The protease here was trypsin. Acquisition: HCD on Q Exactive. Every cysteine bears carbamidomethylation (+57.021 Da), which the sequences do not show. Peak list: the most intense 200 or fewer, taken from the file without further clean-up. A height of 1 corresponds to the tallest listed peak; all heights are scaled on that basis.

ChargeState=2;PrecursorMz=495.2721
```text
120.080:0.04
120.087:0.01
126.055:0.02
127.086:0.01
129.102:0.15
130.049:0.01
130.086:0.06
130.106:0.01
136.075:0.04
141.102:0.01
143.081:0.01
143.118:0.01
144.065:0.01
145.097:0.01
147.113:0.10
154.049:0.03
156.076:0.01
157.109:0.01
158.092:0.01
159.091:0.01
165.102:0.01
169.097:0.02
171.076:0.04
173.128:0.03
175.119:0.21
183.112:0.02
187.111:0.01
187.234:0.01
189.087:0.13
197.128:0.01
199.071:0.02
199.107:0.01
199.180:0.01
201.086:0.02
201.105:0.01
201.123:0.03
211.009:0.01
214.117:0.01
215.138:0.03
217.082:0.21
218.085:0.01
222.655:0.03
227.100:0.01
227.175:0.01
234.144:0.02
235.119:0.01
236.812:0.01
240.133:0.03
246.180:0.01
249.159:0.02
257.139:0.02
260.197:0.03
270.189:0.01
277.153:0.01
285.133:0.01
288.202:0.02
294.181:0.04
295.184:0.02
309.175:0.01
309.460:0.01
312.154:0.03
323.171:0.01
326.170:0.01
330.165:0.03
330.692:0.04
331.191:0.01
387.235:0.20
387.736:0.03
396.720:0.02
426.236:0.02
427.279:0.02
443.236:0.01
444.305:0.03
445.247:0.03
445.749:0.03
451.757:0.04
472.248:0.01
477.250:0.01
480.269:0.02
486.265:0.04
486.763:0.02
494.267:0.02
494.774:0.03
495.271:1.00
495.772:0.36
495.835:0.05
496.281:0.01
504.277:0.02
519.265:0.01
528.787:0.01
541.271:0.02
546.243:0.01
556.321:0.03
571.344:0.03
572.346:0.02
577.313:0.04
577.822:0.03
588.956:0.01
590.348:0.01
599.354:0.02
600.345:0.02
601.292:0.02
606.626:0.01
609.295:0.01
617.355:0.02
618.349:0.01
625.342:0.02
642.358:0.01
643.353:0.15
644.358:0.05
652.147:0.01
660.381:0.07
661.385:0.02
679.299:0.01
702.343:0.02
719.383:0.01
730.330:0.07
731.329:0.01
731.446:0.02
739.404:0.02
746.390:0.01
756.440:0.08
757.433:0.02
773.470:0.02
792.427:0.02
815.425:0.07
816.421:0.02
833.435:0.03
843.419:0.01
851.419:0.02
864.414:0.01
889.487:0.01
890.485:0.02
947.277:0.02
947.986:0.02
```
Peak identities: 157.109 y1-H2O | 158.092 y1-NH3 | 173.128 internal IS-CO | 175.119 y1 | 183.112 internal IS-H2O | 189.087 a2 | 199.071 b2-H2O | 201.123 internal IS | 217.082 b2 | 218.085 b2+i | 312.154 b3-H2O | 330.165 b3 | 330.692 y5²⁺ | 331.191 y5²⁺+i | 387.235 y6²⁺ | 387.736 y6²⁺+i | 427.279 y3-NH3 | 444.305 y3 | 451.757 y7²⁺ | 486.265 prec-H2O²⁺ | 486.763 prec-H2O²⁺+i | 495.271 prec²⁺ | 495.772 prec²⁺+i | 546.243 b5 | 556.321 y4-NH3 | 643.353 y5-NH3 | 644.358 y5-NH3+i | 660.381 y5 | 661.385 y5+i | 756.440 y6-NH3 | 773.470 y6 | 815.425 b7
Peptide call: SEISELRR
How sure: 60%
Runners-up: anything else 40%
Observed mass: 988.530 Da